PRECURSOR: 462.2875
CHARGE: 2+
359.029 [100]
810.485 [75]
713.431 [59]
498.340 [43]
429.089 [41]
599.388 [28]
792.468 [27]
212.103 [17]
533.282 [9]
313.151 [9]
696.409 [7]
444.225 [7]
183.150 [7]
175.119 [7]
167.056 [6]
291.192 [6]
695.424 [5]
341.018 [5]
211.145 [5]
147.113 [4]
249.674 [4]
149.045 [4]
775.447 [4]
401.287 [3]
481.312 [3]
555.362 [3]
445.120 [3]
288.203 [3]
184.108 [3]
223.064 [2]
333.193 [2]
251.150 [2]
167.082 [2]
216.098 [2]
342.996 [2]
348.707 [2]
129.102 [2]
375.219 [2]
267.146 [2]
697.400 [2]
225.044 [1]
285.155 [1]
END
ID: LPNTPLIR [high, 99%]
Calculated monoisotopic mass: 922.5600 Da; Error: +0.5 ppm; Cleavages seen: 7 of 7; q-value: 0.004; Measured neutral mass: 922.560 Da; Order not shown by the fragments: none
Peak labels: {"y7": 810.485, "y6": 713.431, "y4": 498.340, "y5": 599.388, "y7-H2O": 792.468, "internal PN": 212.103, "internal PNT": 313.151, "y6-NH3": 696.409, "a2": 183.150, "y1": 175.119, "y5-H2O(2+)": 291.192, "y6-H2O": 695.424, "b2": 211.145, "y4(2+)": 249.674, "y3": 401.287, "y4-NH3": 481.312, "y2": 288.203, "internal PN-CO": 184.108, "internal NT": 216.098, "y6-NH3(2+)": 348.707}

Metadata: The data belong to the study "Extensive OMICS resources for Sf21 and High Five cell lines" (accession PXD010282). The study's record names Spodoptera frugiperda and Trichoplusia ni. Cleaved with trypsin. These are deconvoluted peaks, so an ion of higher charge, the precursor included, can appear at its 1+ m/z.